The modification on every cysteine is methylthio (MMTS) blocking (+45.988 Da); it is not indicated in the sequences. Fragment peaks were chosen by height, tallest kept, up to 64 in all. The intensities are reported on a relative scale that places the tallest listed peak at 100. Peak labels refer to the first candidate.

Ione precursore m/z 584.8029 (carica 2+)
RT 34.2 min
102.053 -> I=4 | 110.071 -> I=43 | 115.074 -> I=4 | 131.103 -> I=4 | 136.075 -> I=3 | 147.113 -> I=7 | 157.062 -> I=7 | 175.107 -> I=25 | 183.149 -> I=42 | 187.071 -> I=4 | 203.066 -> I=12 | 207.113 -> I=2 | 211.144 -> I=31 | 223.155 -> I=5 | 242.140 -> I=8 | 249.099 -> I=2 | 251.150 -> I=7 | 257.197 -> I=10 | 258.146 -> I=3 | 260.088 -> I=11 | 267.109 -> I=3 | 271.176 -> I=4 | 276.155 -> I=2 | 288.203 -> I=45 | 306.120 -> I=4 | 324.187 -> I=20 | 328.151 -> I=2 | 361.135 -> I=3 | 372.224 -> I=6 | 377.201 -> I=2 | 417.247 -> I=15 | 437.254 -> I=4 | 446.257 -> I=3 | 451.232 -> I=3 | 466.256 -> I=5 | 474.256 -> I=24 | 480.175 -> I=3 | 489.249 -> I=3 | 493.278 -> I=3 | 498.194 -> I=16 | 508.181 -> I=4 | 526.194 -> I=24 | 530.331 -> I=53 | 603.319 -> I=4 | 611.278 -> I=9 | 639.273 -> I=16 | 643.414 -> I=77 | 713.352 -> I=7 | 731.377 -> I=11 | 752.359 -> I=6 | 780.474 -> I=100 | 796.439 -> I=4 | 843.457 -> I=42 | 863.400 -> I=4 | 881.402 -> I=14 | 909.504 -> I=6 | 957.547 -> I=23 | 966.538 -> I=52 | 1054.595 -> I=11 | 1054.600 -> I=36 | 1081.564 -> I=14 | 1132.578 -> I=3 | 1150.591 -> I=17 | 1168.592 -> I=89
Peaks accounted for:
ion	m/z
y(2) +LR	288.203
y(3) +E	417.247
y(4) +L	530.331
y(5) +L	643.414
y(6) +H	780.474
y(8) +GE	966.538
y(9) +D	1081.564
b(2) +SD	203.066
b(3) +G	260.088
b(5) +EH	526.194
b(6) +L	639.273
b(7) +L	752.359
b(8) +E	881.402
y(2)-NH3	271.176
y(7)-H2O++	446.257
b(5)-H2O	508.181
a(5)	498.194
a(6)	611.278
prec	1168.592
int(GE)	187.071
int(HL-CO)	223.155
int(EH-H2O)	249.099
int(HL)	251.150
int(EH)	267.109
int(EHLL)	493.278
imm(H)	110.071
What it could be:
#1 SDGEHLLELR: 99%
Mods: none | Theoretical neutral mass: 1167.5884 Da | Mass error: +2.4 ppm | Bonds covered: 8 of 9 | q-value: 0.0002 | Protein: Zona pellucida sperm-binding protein 4-like (ZP4, A0AAD8CFI5) | Position in protein: 232-241 | Observed mass: 1167.591 Da | Order taken from the database: L9-R10

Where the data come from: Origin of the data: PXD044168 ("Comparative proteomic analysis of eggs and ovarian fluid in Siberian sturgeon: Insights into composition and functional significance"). The sample was taken from Acipenser baerii. Proteins were digested with trypsin. Analysis was carried out on Orbitrap Exploris 480.